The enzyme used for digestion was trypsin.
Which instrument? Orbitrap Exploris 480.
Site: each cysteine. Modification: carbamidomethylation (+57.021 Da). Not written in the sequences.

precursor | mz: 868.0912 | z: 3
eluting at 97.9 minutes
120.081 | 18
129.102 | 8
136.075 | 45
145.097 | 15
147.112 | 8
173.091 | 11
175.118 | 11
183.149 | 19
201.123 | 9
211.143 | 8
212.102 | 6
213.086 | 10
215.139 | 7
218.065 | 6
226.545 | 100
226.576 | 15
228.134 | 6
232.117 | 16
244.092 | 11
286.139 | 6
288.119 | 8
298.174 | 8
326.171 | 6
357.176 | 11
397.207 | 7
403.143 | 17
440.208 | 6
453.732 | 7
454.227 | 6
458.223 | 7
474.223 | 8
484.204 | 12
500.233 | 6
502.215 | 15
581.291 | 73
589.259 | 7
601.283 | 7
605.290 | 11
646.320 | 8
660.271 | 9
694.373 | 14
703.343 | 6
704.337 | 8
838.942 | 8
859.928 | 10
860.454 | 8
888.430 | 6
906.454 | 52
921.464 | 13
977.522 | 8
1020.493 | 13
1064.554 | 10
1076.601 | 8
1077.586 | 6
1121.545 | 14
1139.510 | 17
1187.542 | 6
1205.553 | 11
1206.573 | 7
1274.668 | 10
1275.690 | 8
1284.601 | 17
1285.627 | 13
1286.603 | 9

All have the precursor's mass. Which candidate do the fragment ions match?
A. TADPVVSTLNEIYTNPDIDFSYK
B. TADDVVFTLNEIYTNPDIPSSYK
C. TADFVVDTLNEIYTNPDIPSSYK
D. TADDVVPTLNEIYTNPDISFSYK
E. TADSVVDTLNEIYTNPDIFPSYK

B (TADDVVFTLNEIYTNPDIPSSYK). Matches among the b and y ions: 4 for A, 15 for B, 12 for C, 7 for D and 5 for E.

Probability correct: 99%
Peak identities:
120.081: imm. F
129.102: y_1-H2O
136.075: imm. Y
145.097: a_2
147.112: y_1
173.091: b_2
183.149: internal-IP-CO
211.143: internal-IP
212.102: internal-NP
213.086: internal-PD
215.139: internal-TL
228.134: internal-LN
244.092: internal-NE
288.119: b_3
298.174: internal-IPS
326.171: internal-PDI
357.176: internal-LNE
397.207: y_3
403.143: b_4
453.732: y_8++
458.223: internal-TLNE
484.204: b_5-H2O
502.215: b_5
581.291: y_5
601.283: b_6
694.373: y_6
888.430: y_8-H2O
906.454: y_8
1020.493: y_9
1121.545: y_10
1187.542: b_11-H2O
1205.553: b_11
1206.573: y_21-H2O++
1284.601: y_11